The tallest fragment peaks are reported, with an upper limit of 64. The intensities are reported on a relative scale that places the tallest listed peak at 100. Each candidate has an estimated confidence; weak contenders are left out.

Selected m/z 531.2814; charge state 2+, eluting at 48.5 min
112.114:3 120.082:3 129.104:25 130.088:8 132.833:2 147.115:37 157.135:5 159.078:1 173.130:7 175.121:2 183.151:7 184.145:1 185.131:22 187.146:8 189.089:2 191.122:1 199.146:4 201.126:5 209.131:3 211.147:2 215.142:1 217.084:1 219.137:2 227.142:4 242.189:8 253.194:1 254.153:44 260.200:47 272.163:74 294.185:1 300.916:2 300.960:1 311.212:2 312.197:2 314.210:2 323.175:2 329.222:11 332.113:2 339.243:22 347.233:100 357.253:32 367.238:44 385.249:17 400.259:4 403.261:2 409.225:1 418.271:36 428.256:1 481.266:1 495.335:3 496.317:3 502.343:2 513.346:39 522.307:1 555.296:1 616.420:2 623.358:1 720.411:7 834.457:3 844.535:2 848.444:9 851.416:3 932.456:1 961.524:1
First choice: no reliable match
Observed mass: 1060.548 Da

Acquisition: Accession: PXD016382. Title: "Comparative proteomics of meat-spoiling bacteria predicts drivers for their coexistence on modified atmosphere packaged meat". The proteins were cleaved with trypsin. Instrument: Q Exactive HF-X, HCD.